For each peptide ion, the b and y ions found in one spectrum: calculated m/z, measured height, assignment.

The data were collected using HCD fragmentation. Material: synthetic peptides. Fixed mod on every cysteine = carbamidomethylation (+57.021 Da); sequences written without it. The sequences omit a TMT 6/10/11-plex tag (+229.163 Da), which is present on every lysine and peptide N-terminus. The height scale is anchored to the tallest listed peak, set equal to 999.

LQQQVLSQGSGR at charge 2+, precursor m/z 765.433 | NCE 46
175.119, 490 <y1+> | 232.140, 150 <y2+> | 319.172, 100 <y3+> | 343.254, 999 <b1+> | 376.194, 260 <y4+> | 466.251, 130 <y9++> | 471.313, 909 <b2+> | 504.252, 120 <y5+> |
591.284, 240 <y6+> | 599.371, 649 <b3+> | 704.369, 170 <y7+> | 727.430, 769 <b4+> | 803.437, 100 <y8+> | 826.498, 260 <b5+> | 931.496, 80 <y9+> | 939.582, 50 <b6+> |
1026.615, 20 <b7+> | 1059.554, 60 <y10+> | 1187.613, 60 <y11+>

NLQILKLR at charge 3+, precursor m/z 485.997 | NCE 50
175.119, 679 <y1+> | 288.203, 90 <y2+> | 344.213, 999 <b1+> | 379.776, 10 <y4++> | 457.297, 539 <b2+> | 585.356, 639 <b3+> | 645.461, 20 <y3+> | 698.440, 120 <b4+> |
758.545, 60 <y4+> | 811.524, 60 <b5+> | 871.629, 40 <y5+> | 999.688, 20 <y6+> | 1112.772, 10 <y7+>

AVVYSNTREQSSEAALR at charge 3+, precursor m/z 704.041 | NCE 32
175.119, 999 <y1+> | 288.203, 80 <y2+> | 301.207, 490 <b1+> | 359.240, 70 <y3+> | 400.276, 559 <b2+> | 430.277, 420 <y4+> | 499.344, 729 <b3+> | 559.320, 80 <y5+> |
560.819, 70 <b8++> | 573.797, 40 <y10++> | 624.321, 50 <y11++> | 625.341, 50 <b9++> | 646.352, 170 <y6+> | 662.407, 350 <b4+> | 681.342, 40 <y12++> | 689.370, 110 <b10++> |
724.858, 80 <y13++> | 732.886, 60 <b11++> | 733.384, 340 <y7+> | 749.440, 200 <b5+> | 776.402, 120 <b12++> | 806.390, 100 <y14++> | 840.923, 579 <b13++> | 855.924, 150 <y15++> |
861.442, 270 <y8+> | 863.482, 180 <b6+> | 876.442, 390 <b14++> | 905.458, 180 <y16++> | 911.960, 230 <b15++> | 964.530, 70 <b7+> | 968.502, 140 <b16++> | 990.485, 310 <y9+> |
1680.839, 10 <b13+> | 1751.876, 40 <b14+>

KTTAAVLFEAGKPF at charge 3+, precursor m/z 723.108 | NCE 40
263.139, 130 <y2+> | 294.218, 20 <b1++> | 344.742, 30 <b2++> | 395.265, 130 <b3++> | 430.784, 440 <b4++> | 466.302, 999 <b5++> | 515.837, 679 <b6++> | 572.379, 310 <b7++> |
587.428, 20 <b1+> | 620.397, 20 <y3+> | 645.913, 50 <b8++> | 677.418, 120 <y4+> | 710.434, 40 <b9++> | 745.953, 10 <b10++> | 748.456, 130 <y5+> | 774.464, 20 <b11++> |
789.523, 30 <b3+> | 860.561, 80 <b4+> | 877.498, 80 <y6+> | 931.598, 160 <b5+> | 1024.567, 60 <y7+> | 1030.666, 90 <b6+> | 1137.651, 30 <y8+> | 1143.750, 40 <b7+>

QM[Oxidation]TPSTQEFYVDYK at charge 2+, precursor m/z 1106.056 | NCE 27
358.229, 200 <b1+> | 376.276, 200 <y1+> | 505.264, 100 <b2+> | 539.339, 999 <y2+> | 606.312, 300 <b3+> | 654.366, 200 <y3+> | 753.434, 100 <y4+> | 1605.800, 100 <y11+>

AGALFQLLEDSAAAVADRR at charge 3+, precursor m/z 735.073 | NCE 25
120.081, 20 <imm(F)> | 166.114, 859 <y2++> | 175.119, 170 <y1+> | 259.146, 20 <y4++> | 301.207, 50 <b1+> | 308.680, 20 <y5++> | 331.220, 809 <y2+> | 344.198, 30 <y6++> |
358.229, 20 <b2+> | 429.266, 20 <b3+> | 446.247, 30 <y3+> | 458.752, 999 <y9++> | 516.265, 200 <y10++> | 517.284, 50 <y4+> | 542.350, 90 <b4+> | 637.328, 30 <y12++> |
689.418, 70 <b5+> | 817.477, 190 <b6+> | 831.434, 50 <y15++> | 923.495, 30 <y17++> | 930.561, 130 <b7+> | 952.005, 120 <y18++> | 1015.049, 140 <b18++> | 1172.688, 70 <b9+> |
1287.715, 260 <b10+>

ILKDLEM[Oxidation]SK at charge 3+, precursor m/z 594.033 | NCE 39
343.254, 170 <b1+> | 376.276, 140 <y1+> | 407.302, 90 <b3++> | 456.338, 70 <b2+> | 463.308, 140 <y2+> | 464.815, 999 <b4++> | 521.357, 150 <b5++> | 585.879, 260 <b6++> |
610.343, 30 <y3+> | 659.396, 10 <b7++> | 662.881, 20 <y7++> | 702.912, 10 <b8++> | 719.423, 30 <y8++> | 739.386, 10 <y4+> | 852.470, 30 <y5+> | 928.623, 20 <b4+>

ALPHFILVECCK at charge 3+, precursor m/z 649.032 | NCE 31
324.705, 729 <b4++> | 348.672, 20 <y3++> | 376.276, 130 <y1+> | 398.239, 999 <b5++> | 414.291, 110 <b2+> | 454.781, 679 <b6++> | 511.323, 420 <b7++> | 536.306, 170 <y2+> |
560.858, 80 <b8++> | 625.379, 90 <b9++> | 696.337, 310 <y3+> | 795.471, 50 <b5+> | 825.380, 470 <y4+> | 908.556, 20 <b6+> | 924.448, 350 <y5+> | 1037.532, 250 <y6+> |
1150.616, 70 <y7+> | 1297.685, 20 <y8+>